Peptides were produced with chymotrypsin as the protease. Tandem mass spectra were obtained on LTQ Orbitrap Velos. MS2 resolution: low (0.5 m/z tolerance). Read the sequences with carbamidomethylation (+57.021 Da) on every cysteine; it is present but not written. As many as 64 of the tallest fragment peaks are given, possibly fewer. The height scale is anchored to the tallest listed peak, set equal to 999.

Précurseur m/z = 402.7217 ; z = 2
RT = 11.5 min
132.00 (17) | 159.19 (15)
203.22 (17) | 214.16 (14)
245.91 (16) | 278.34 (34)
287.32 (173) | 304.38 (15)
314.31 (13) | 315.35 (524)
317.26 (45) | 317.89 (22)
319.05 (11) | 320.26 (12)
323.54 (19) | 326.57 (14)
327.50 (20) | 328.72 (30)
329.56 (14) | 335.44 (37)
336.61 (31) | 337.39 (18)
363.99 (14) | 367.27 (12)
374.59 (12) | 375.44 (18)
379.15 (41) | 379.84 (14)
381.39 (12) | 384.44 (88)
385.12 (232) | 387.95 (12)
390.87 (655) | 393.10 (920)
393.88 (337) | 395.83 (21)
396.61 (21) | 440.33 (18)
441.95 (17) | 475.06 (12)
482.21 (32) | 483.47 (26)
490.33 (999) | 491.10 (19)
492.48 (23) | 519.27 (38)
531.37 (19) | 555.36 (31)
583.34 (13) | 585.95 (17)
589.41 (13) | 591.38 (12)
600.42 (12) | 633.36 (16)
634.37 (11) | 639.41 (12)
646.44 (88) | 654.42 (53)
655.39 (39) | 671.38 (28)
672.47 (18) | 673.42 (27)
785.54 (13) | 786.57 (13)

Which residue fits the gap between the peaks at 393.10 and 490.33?
Taking the difference yields 97.23, in agreement with proline (P), residue mass 97.05.

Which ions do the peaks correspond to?
393.10 [y3], 490.33 [y4], 646.44 [y6], 315.35 [b4], 483.47 [b6], 287.32 [a4], 384.44 [a5]

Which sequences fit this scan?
{"ASGVPARF": "secure, 99%"}

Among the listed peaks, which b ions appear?
b4 and b6.

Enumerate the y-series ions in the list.
y3, y4 and y6.